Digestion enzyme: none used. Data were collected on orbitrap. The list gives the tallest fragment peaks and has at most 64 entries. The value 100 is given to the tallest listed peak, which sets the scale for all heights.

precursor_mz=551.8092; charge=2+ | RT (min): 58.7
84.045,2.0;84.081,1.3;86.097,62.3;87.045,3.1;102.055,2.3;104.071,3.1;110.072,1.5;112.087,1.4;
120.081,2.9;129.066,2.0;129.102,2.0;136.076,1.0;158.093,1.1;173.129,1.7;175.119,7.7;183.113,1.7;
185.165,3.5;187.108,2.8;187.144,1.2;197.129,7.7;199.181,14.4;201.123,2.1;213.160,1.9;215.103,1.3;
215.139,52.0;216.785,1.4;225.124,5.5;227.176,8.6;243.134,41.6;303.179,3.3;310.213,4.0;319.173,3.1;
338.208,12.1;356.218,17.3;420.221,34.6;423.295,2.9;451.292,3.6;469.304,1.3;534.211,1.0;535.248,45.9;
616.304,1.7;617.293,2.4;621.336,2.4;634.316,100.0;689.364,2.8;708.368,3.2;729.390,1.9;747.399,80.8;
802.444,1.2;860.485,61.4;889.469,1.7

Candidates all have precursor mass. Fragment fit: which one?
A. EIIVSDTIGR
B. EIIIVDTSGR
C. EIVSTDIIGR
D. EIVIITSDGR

Choice B (EIIIVDTSGR). In terms of matched b and y ions, the counts are 5 for A, 10 for B, 3 for C and 4 for D.

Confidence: confident
Matched peaks:
84.045 → imm. E-18
86.097 → imm. L/I
102.055 → a1
112.087 → imm. R-17
158.093 → y1-17
175.119 → y1
185.165 → int IV-28
187.108 → int VD-28
199.181 → int II-28
213.160 → int IV
215.103 → int VD
215.139 → a2
225.124 → b2-18
227.176 → int II
243.134 → b2
319.173 → y3
338.208 → b3-18
356.218 → b3
420.221 → y4
451.292 → b4-18
469.304 → b4
535.248 → y5
616.304 → y6-18
617.293 → y6-17
634.316 → y6
729.390 → y7-18
747.399 → y7
860.485 → y8